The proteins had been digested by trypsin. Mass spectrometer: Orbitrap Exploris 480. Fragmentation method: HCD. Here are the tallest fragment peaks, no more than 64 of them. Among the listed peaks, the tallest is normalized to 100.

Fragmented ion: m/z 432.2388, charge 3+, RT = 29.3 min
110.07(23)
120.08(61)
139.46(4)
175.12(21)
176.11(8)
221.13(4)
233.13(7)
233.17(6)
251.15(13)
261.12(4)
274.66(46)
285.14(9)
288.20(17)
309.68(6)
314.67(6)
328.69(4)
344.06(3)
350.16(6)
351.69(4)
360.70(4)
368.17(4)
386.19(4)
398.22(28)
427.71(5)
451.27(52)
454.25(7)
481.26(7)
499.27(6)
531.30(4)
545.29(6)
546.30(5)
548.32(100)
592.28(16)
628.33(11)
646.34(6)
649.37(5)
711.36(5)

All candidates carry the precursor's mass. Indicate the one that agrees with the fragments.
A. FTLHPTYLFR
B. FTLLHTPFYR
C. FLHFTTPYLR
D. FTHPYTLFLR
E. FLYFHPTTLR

It is C, FLHFTTPYLR. b and y ions matched: 2 for A, 1 for B, 9 for C, 3 for D and 2 for E.

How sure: very strong
Peak annotations: 175.12 [y1] | 288.20 [y2] | 451.27 [y3] | 548.32 [y4] | 274.66 [y4++] | 649.37 [y5] | 398.22 [b3] | 545.29 [b4] | 646.34 [b5] | 531.30 [y4-NH3] | 628.33 [b5-H2O] | 233.17 [a2] | 233.13 [int(PY-CO)] | 251.15 [int(LH)] | 261.12 [int(PY)] | 285.14 [int(HF)] | 368.17 [int(HFT-H2O)] | 386.19 [int(HFT)] | 499.27 [int(LHFT)] | 110.07 [Imm-H] | 120.08 [Imm-F]